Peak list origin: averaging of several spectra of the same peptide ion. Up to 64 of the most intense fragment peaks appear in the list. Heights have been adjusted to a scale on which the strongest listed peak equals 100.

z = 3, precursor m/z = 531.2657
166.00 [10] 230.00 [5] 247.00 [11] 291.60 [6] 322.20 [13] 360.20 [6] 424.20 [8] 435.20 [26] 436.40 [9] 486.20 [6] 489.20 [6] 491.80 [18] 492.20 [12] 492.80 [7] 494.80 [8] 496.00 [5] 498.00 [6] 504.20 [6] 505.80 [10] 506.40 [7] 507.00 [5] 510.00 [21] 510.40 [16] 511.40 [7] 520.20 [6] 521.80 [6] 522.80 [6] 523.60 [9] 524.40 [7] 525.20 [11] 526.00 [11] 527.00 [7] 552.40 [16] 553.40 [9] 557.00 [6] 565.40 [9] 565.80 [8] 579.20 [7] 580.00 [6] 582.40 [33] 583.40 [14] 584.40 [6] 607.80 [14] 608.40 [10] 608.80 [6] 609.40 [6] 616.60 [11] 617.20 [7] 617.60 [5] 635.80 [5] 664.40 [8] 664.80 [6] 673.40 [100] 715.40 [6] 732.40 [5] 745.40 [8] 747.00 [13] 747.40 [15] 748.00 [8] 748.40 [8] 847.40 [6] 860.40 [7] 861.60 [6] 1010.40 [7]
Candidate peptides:
#1 VM(ox)LEDKDYFLFR, probability 99%
Formula: C74H110N16O21S; Monoisotopic mass: 1590.7752 Da; Matched intensity: 54%; Bond coverage: 10 of 11; Stretches of unproven order: F11-R12
Peak annotations: 322.20: y2+ | 435.20: y3+ | 582.40: y4+ | 745.40: y5+ | 860.40: y6+ | 494.80: y7++ | 552.40: y8++ | 616.60: y9++ | 673.40: y10++ | 747.00: y11++ | 247.00: b2+ | 360.20: b3+ | 489.20: b4+ | 732.40: b6+ | 847.40: b7+ | 424.20: b7++ | 1010.40: b8+ | 505.80: b8++ | 579.20: b9++ | 635.80: b10++ | 607.80: y9-H2O++ | 664.40: y10-H2O++ | 525.20: p-H2O+++ | 436.40: y3+ isotope | 583.40: y4+ isotope

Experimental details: organism=Danio rerio. The spectra were recorded with CID fragmentation. Fragment masses are of low resolution, good to about 0.5 m/z.